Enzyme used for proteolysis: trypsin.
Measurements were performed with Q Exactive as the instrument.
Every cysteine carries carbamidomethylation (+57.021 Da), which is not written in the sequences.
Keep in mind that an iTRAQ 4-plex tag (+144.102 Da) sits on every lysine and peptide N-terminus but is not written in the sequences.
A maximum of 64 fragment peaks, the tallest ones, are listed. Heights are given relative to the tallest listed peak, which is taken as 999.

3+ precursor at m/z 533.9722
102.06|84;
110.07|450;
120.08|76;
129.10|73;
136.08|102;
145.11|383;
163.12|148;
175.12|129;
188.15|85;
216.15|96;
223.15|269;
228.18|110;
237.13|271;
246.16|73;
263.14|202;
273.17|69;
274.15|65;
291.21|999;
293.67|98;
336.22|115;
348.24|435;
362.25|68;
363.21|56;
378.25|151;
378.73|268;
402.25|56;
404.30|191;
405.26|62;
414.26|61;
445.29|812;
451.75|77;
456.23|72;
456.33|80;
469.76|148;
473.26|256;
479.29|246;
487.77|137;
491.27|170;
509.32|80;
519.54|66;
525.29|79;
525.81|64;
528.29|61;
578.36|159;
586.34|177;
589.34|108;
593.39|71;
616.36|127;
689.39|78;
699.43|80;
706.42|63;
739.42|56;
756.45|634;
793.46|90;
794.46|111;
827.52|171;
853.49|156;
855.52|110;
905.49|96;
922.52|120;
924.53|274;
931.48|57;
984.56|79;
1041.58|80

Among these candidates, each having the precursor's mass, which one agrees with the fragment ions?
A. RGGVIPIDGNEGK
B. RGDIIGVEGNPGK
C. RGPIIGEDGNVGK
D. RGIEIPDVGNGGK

Answer: B

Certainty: 0.99
Fragment ions: y_1 291.21, y_3 445.29, b_6 756.45, y_2 348.24, tag ion 145.11, b_3(2+) 237.13, y_3(2+) 223.15, b_6(2+) 378.73, b_3 473.26, b_4 586.34, a_7 827.52, y_5 616.36, b_7 855.52, b_4(2+) 293.67, immonium E 102.06, b_9 1041.58, b_5 699.43, b_8 984.56, b_3-NH3 456.23, b_6-NH3 739.42